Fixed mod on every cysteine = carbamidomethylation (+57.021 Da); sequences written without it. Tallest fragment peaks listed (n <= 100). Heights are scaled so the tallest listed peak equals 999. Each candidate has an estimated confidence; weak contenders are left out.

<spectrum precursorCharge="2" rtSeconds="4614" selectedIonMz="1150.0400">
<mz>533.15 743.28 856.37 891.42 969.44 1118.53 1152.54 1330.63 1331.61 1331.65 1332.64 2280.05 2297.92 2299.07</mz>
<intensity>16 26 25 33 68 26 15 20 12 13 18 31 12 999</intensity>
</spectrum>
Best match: CPDCPILLPLNDPNGLESM(ox)K
Certainty: 90%
PTMs: oxidation on M19; Mass error: -1.7 ppm; Bonds covered: 5 of 19; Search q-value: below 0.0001; Neutral mass: 2298.065 Da; Order not fixed by the main ion series: C1-C4, P5-I6, P9-D12, P13-K20
Interpreted peaks:
533.15 → b4
743.28 → b6
856.37 → b7
891.42 → y8
969.44 → b8
1330.63 → y12
2299.07 → p

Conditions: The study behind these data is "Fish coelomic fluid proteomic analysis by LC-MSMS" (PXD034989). The peptides result from digestion with trypsin. Measurements were performed with timsTOF Pro as the instrument.